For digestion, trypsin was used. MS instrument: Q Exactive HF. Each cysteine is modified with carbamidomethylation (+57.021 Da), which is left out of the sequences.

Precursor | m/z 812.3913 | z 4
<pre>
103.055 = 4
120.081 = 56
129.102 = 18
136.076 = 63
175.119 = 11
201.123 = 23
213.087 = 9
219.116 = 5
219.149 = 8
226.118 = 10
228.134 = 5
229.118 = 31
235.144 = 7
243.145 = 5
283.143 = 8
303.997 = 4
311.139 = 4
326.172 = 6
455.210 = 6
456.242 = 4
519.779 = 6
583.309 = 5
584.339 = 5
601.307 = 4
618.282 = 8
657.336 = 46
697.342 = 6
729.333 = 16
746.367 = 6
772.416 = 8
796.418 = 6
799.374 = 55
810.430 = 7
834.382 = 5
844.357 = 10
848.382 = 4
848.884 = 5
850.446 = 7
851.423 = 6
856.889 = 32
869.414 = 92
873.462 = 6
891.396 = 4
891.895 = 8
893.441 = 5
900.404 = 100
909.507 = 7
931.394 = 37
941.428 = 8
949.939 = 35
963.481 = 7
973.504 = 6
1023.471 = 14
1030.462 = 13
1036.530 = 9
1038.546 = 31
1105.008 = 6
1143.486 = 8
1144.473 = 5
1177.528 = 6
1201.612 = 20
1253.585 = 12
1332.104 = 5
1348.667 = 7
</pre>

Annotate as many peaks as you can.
{"175.119": "y1 +R", "657.336": "y5", "869.414": "y7 +PD", "1253.585": "y11", "799.374": "y14^2 +GMR", "856.889": "y15^2 +N[+0.9840]", "900.404": "y16^2 +S", "949.939": "y17^2 +V", "1023.471": "y18^2 +F", "1105.008": "y19^2 +Y", "1332.104": "y23^2", "229.118": "b2 +VE", "456.242": "b4 +LN", "584.339": "b5 +K", "796.418": "b7 +PD", "909.507": "b8 +I", "1038.546": "b9 +E", "519.779": "b9^2", "1201.612": "b10 +Y", "601.307": "b10^2", "1348.667": "b11 +F", "618.282": "y11-H2O^2", "848.382": "y15-NH3^2", "891.396": "y16-H2O^2", "891.895": "y16-NH3^2", "941.428": "y17-NH3^2", "201.123": "a2", "213.087": "internal-PD", "228.134": "internal-LN", "243.145": "internal-NK", "283.143": "internal-YF-CO", "311.139": "internal-YF", "326.172": "internal-PDI", "455.210": "internal-PDIE", "120.081": "immonium F", "136.076": "immonium Y", "848.884": "y15-NH3^2 13C"}

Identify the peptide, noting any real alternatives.
VELNKPDIEYFVSN[+0.9840]GMRPTADPDTYAFR
Chance of being right: 0.99

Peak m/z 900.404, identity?
The peak at m/z 900.404 belongs to y16^2, i.e. the last 16 residues (SNGMRPTADPDTYAFR), charge 2+.

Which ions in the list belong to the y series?
y1, y5, y7, y11, y14, y15, y16, y17, y18, y19 and y23.